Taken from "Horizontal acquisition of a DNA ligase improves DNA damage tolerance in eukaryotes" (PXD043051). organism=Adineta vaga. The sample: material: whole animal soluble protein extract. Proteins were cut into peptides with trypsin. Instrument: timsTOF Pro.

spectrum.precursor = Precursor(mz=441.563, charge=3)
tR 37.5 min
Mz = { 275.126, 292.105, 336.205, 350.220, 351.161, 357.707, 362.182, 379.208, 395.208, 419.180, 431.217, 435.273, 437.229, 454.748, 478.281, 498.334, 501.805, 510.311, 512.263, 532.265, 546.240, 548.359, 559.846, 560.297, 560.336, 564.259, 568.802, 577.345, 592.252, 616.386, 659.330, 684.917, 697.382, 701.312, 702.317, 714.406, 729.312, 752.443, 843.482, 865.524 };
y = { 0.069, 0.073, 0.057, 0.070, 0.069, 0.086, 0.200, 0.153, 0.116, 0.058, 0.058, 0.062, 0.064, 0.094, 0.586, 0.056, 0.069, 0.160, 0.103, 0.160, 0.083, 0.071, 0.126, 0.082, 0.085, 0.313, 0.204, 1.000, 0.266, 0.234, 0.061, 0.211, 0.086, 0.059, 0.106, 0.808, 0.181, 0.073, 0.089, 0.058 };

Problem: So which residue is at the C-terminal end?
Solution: Residue: arginine (R).

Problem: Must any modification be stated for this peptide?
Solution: No, nothing to report.

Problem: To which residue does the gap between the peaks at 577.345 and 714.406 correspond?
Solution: A residue mass of 137.059, that of histidine (H), matches the observed gap of 137.061.

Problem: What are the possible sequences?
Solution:
- WLDGHHVVFGR, probability 99%

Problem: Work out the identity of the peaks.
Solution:
- y5, 577.345
- y6, 714.406
- y4, 478.281
- y10^2+, 568.802
- y3-NH3, 362.182
- y3, 379.208
- y9^2+, 512.263
- y8^2+, 454.748
- y6-NH3, 697.382
- y6^2+, 357.707
- y10-NH3^2+, 560.297
- HH internal, 275.126
- GHHV internal, 431.217
- HVV internal, 336.205

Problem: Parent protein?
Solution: Peptidyl-prolyl cis-trans isomerase (EDS130_LOCUS13529, A0A814HI12, Adineta ricciae), residues 164 to 174; it is shared, with other genes numbering 6.